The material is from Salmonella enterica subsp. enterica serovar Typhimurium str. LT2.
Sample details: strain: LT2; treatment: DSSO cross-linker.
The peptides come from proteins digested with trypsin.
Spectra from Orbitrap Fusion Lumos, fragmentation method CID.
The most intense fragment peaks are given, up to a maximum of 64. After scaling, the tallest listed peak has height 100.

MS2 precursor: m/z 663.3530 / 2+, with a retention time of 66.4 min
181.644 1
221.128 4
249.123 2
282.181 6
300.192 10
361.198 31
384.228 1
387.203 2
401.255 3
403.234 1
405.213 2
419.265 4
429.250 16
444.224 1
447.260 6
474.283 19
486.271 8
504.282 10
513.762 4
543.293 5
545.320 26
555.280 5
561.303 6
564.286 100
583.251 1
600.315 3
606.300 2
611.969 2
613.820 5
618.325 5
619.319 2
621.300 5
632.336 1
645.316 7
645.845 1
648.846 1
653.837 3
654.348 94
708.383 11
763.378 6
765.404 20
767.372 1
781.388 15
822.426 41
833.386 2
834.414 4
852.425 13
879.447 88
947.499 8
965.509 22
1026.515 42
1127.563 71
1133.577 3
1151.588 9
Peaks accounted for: 361.198 y(2) +WR, 474.283 y(3) +L, 545.320 y(4) +A, 708.383 y(5) +Y, 765.404 y(6) +G, 822.426 y(7) +G, 879.447 y(8) +G, 1026.515 y(9) +F, 513.762 y(9)^2, 1127.563 y(10) +T, 564.286 y(10)^2, 613.820 y(11)^2 +V, 300.192 b(3) +VVT, 447.260 b(4) +F, 504.282 b(5) +G, 561.303 b(6) +G, 618.325 b(7) +G, 781.388 b(8) +Y, 852.425 b(9) +A, 965.509 b(10) +L, 1151.588 b(11) +W, 555.280 y(10)-18^2, 282.181 b(3)-18, 429.250 b(4)-18, 486.271 b(5)-18, 543.293 b(6)-18, 600.315 b(7)-18, 763.378 b(8)-18, 834.414 b(9)-18, 947.499 b(10)-18, 1133.577 b(11)-18, 419.265 a(4), 654.348 p-18^2, 221.128 int TF-28, 249.123 int TF, 405.213 int VTFG
Call: VVTFGGGYALWR (99%)
Modified residues: none
Mass error: -1.0 ppm
Share of listed intensity explained: 95%
Bond coverage: 11 of 11
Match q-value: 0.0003